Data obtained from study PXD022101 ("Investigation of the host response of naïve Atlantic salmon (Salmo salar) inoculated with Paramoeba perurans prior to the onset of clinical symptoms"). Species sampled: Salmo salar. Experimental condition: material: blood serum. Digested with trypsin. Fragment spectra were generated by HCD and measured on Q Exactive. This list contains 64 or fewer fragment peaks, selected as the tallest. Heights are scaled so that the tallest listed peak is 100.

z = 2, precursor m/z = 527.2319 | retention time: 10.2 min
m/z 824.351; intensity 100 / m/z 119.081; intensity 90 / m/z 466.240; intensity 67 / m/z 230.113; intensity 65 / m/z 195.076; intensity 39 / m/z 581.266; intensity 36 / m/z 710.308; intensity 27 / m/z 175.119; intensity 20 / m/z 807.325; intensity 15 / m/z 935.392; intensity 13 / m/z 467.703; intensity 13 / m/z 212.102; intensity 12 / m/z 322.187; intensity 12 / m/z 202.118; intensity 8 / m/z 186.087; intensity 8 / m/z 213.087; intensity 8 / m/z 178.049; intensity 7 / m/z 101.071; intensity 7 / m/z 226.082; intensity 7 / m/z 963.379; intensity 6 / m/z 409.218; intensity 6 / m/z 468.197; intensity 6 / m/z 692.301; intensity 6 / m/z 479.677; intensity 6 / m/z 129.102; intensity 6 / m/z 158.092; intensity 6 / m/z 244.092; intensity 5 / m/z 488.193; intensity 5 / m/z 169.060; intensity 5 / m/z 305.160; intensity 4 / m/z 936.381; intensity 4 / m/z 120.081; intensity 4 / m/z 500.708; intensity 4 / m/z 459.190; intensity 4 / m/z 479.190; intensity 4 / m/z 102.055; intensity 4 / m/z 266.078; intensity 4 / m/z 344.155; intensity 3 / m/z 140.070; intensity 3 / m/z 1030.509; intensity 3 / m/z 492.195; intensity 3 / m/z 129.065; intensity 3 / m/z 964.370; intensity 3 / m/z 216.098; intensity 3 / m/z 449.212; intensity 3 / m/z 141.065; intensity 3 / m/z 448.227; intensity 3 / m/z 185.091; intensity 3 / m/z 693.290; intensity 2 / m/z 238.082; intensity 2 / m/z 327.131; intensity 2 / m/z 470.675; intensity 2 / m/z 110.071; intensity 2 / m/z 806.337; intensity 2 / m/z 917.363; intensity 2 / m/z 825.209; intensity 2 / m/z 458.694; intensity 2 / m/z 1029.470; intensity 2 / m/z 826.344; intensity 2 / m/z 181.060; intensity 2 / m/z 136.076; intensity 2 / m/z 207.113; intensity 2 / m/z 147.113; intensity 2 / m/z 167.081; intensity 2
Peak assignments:
y1+	175.12
y2+	322.19
y3+	409.22
y4+	466.24
y5+	581.27
y6+	710.31
y7+	824.35
b2+	230.11
b3+	344.16
y1-NH3+	158.09
y2-NH3+	305.16
y4-H2O+	448.23
y4-NH3+	449.21
y6-H2O+	692.30
y7-H2O+	806.34
y7-NH3+	807.33
y8-NH3+	935.39
y8-H2O++	467.70
y8-NH3++	468.20
b2-H2O+	212.10
b2-NH3+	213.09
b3-NH3+	327.13
a2+	202.12
int. NE-CO	216.10
int. NE-H2O	226.08
int. NE	244.09
imm. Q	101.07
imm. E	102.06
imm. F	120.08
Peptide candidates: {"TQNEDGSFR": 0.99}
PTMs: none
Calculated mass: 1052.4523 Da
Error: -2.9 ppm
Intensity explained: 66%
Protein: Complement C5 isoform X1 (c5, A0A1S3PRG9)
Position in protein: 1127-1135
Stretches of unproven order: T1-Q2